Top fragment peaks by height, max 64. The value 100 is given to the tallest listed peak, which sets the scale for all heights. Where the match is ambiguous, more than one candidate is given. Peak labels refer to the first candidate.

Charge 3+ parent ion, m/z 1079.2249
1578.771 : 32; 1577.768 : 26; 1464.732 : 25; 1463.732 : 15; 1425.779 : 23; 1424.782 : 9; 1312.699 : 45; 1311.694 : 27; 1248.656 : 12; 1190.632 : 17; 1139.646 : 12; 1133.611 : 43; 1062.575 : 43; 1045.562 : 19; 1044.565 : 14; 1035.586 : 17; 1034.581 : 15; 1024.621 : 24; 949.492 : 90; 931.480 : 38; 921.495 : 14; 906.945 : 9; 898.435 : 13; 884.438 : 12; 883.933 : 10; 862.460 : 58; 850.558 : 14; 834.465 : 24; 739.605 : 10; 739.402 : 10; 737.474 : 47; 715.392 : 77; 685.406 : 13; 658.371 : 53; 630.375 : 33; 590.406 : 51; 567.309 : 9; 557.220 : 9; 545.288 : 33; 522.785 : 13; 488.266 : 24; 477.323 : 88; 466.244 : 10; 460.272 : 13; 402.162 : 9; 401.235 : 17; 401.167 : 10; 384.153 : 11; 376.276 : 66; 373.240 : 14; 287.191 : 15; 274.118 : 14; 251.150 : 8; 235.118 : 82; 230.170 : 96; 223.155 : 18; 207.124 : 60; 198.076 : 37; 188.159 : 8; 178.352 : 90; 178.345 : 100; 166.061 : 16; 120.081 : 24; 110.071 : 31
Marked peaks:
376.276  y1+ +K[TMT6plex]
477.323  y2+ +T
590.406  y3+ +I
737.474  y4+ +F
850.558  y5+ +I
1024.621  y7+ +SS
1139.646  y8+ +D
1311.694  y10+ +GD
1424.782  y11+ +I
287.191  b1+ +[TMT6plex]-G
401.235  b2+ +N
488.266  b3+ +S
545.288  b4+ +G
658.371  b5+ +L
715.392  b6+ +G
862.460  b7+ +F
949.492  b8+ +S
1062.575  b9+ +I
1133.611  b10+ +A
1190.632  b11+ +G
1463.732  b14+ +GTD
1577.768  b15+ +N
931.480  b8-H2O+
1044.565  b9-H2O+
373.240  a2+
460.272  a3+
630.375  a5+
834.465  a7+
921.495  a8+
1034.581  a9+
207.124  int PH-CO
223.155  int HI-CO
235.118  int PH
251.150  int HI
401.167  int IGDD
110.071  imm H
120.081  imm F
230.170  whole tag
1035.586  a9+ isotope
1464.732  b14+ isotope
1578.771  b15+ isotope
Best candidate: [TMT6plex]-GNSGLGFSIAGGTDNPHIGDDSSIFITK[TMT6plex]
Assignment confidence: 0.99
Chemical formula: C136[13C]8H225N35[15N]2O47
Calculated mass: 3234.6563 Da
Mass error: -1.0 ppm
Explained intensity: 74%
Cleavages seen: 22 of 27
Precursor neutral mass: 3234.653 Da

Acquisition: The study covers Homo sapiens and Mus musculus. Sample details: material: patient-derived xenograft tumor; clinical group: ER-positive breast cancer; fraction: 05. Digested with trypsin. Instrument = LTQ Orbitrap; fragmentation = HCD.